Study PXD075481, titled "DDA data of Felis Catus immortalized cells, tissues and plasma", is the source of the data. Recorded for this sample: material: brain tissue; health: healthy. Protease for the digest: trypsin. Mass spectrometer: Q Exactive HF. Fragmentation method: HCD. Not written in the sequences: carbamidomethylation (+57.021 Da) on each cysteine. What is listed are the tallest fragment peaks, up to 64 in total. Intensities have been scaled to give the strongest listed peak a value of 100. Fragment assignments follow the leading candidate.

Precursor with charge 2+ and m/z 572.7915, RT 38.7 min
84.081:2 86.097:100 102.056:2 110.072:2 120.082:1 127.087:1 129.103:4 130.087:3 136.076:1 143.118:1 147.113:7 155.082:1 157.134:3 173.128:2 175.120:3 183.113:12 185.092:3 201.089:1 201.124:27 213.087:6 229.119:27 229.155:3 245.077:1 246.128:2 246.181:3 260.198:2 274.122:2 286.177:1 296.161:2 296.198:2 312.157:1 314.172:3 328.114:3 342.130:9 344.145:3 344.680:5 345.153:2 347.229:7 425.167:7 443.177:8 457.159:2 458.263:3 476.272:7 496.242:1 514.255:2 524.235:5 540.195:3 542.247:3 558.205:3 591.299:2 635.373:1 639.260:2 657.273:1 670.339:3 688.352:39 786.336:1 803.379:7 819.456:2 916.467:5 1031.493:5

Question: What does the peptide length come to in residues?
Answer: The peptide has 10 residues.

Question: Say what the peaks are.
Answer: 84.08 [imm(K-NH3)], 86.10 [imm(L/I)], 102.06 [imm(E)], 129.10 [y1-H2O], 130.09 [y1-NH3], 147.11 [y1], 185.09 [int. DP-CO], 201.12 [a2], 213.09 [int. DP], 229.12 [b2], 229.16 [y2-NH3], 245.08 [int. DE], 246.18 [y2], 328.11 [int. DPD], 342.13 [int. PDE], 344.15 [int. DID], 344.68 [y6++], 347.23 [y3], 443.18 [int. PDET], 457.16 [int. DPDE], 458.26 [y4-H2O], 476.27 [y4], 542.25 [int. PDETV], 591.30 [y5], 670.34 [y6-H2O], 688.35 [y6], 803.38 [y7], 916.47 [y8], 1031.49 [y9]

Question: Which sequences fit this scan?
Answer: IDIDPDETVK
Est. probability: 99%

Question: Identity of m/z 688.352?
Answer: m/z 688.352 represents y6, namely the last 6 residues (PDETVK), charge 1+.

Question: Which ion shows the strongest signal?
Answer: You are looking at imm(L/I) at m/z 86.097, which corresponds to the immonium ion of leucine or isoleucine.

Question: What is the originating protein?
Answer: UV excision repair protein RAD23 (RAD23B, A0ABI7WU66), residues 15 to 24.